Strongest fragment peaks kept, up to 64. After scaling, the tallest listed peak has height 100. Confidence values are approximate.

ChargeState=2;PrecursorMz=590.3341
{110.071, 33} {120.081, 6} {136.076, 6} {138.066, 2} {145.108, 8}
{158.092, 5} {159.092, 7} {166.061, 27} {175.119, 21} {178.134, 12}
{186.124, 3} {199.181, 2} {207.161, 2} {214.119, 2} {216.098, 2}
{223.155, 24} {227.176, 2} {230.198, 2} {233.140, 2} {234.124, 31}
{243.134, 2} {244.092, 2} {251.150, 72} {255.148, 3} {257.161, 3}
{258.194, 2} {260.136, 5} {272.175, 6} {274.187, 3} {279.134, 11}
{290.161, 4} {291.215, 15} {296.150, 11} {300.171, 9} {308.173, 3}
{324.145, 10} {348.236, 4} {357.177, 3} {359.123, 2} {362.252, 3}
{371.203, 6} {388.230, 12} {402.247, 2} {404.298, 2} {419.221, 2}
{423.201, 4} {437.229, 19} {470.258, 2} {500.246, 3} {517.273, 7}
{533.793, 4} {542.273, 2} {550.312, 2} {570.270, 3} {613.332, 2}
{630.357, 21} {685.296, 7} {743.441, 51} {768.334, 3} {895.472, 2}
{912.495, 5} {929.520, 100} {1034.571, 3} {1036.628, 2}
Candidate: LHWLIENVR
Estimated probability: 0.99
Formula: C55H86N16O13 | Calculated monoisotopic mass: 1178.6560 Da | Share of listed intensity explained: 72% | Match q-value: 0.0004 | Species: Mus musculus | Residues whose order the peaks leave open: none
Annotated peaks:
175.119  y1
274.187  y2
388.230  y3
517.273  y4
630.357  y5
743.441  y6
929.520  y7
533.793  y8^2
251.150  b2
437.229  b3
550.312  b4
158.092  y1-NH3
257.161  y2-NH3
371.203  y3-NH3
500.246  y4-NH3
613.332  y5-NH3
912.495  y7-NH3
233.140  b2-H2O
419.221  b3-H2O
223.155  a2
186.124  internal-NV-CO
199.181  internal-LI-CO
214.119  internal-NV
216.098  internal-EN-CO
227.176  internal-LI
243.134  internal-IE
244.092  internal-EN
272.175  internal-WL-CO
296.150  internal-HW-CO
300.171  internal-WL
324.145  internal-HW
357.177  internal-IEN
470.258  internal-LIEN
110.071  immonium H
159.092  immonium W

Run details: Sample organism: Mus musculus. The digesting enzyme was trypsin. Which instrument? Q Exactive.